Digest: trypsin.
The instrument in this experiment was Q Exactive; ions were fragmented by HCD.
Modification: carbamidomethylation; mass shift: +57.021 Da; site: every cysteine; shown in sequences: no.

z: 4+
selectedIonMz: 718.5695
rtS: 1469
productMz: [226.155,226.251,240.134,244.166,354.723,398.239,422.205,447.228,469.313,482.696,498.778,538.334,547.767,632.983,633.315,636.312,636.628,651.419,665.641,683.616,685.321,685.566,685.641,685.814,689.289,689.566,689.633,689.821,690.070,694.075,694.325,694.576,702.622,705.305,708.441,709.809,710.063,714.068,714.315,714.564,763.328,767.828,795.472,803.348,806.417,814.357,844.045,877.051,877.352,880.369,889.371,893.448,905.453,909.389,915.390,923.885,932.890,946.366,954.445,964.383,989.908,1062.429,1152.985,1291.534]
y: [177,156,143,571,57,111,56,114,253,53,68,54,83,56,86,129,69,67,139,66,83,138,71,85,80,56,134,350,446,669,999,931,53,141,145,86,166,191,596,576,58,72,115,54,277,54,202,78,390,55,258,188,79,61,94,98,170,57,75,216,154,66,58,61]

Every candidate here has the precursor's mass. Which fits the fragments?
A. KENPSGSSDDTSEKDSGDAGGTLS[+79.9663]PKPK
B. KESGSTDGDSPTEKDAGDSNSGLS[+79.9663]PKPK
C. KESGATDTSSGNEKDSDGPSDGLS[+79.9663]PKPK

Chosen: B (KESGSTDGDSPTEKDAGDSNSGLS[+79.9663]PKPK). Counting the matched b and y ions gives 3 for A, 21 for B and 7 for C.

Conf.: 99%
Peak assignments: y2 +PK = 244.166 | y4 +PK = 469.313 | y5 +S[+79.9663] = 636.312 | y7 +GL = 806.417 | y8 +S = 893.448 | y8²⁺ = 447.228 | y10²⁺ +SN = 547.767 | y18²⁺ = 954.445 | y18³⁺ = 636.628 | y19³⁺ +S = 665.641 | b7 = 705.305 | b9 +GD = 877.352 | b10 +S = 964.383 | b10²⁺ = 482.696 | b13 +PTE = 1291.534 | b15²⁺ +KD = 767.828 | b16²⁺ +A = 803.348 | b18²⁺ +GD = 889.371 | b19²⁺ +S = 932.890 | b20²⁺ +N = 989.908 | b21³⁺ +S = 689.289 | y2-H2O = 226.155 | y5-H3PO4 = 538.334 | y6-H3PO4 = 651.419 | y7-H3PO4 = 708.441 | y7-H3PO4²⁺ = 354.723 | y8-H3PO4 = 795.472 | y8-H3PO4²⁺ = 398.239 | y10-H3PO4²⁺ = 498.778 | y18-H3PO4²⁺ = 905.453 | b2-H2O = 240.134 | b10-H2O = 946.366 | b18-H2O²⁺ = 880.369 | b19-H2O²⁺ = 923.885 | b24-H3PO4²⁺ = 1152.985 | parent-H3PO4⁴⁺ = 694.075 | parent-H2O⁴⁺ = 714.068 | parent-NH3⁴⁺ = 714.315 | parent-H3PO4⁴⁺ iso1 = 694.325 | parent-H3PO4⁴⁺ iso2 = 694.576 | parent-NH3⁴⁺ iso1 = 714.564